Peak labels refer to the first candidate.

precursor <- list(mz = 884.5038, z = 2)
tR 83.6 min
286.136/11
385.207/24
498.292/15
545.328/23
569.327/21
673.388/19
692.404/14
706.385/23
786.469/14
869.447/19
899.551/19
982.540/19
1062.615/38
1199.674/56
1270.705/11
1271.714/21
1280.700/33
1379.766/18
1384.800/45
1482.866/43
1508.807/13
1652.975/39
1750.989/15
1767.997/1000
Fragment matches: b(3) at 286.136; b(4) at 385.207; b(5) at 498.292; y(5) at 545.328; b(6) at 569.327; y(6) at 673.388; y(12)++ at 692.404; b(7) at 706.385; y(7) at 786.469; b(8) at 869.447; y(8) at 899.551; b(9) at 982.540; y(9) at 1062.615; y(10) at 1199.674; y(11) at 1270.705; b(12) at 1280.700; b(13) at 1379.766; y(13) at 1482.866; b(14) at 1508.807; y(15) at 1652.975; precursor at 1767.997
Leading candidate: DGIVLAHYIIQGVELK - secure, 99%
PTMs: none
Precursor mass error: -0.0 ppm
Intensity explained: 95%
Bond coverage: 13 of 15
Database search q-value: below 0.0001

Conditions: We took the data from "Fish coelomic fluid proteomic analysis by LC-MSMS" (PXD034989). The protease used was trypsin. MS/MS acquired on timsTOF Pro.